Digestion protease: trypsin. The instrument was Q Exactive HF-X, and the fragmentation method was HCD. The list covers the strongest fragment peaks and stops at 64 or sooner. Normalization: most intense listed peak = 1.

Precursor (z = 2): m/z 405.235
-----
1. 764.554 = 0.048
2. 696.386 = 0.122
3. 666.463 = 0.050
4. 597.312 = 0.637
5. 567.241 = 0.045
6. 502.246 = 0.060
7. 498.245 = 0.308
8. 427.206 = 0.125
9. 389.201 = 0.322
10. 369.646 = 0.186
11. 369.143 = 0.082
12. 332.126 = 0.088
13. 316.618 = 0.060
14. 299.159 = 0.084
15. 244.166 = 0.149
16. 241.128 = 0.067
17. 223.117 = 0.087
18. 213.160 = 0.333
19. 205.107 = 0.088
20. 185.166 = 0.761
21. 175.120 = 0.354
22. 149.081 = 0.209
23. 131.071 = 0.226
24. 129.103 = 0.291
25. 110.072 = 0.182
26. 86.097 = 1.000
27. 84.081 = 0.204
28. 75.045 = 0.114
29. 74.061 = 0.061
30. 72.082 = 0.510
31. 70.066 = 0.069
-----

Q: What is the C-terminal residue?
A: The residue is arginine (R).

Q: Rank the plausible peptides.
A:
#1 IVVAHDR - 99%

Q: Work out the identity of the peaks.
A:
  72.082 V immonium
  86.097 L/I immonium
  110.072 H immonium
  175.120 y1
  185.166 a2
  213.160 b2
  299.159 y5++
  427.206 y3
  498.245 y4
  597.312 y5
  696.386 y6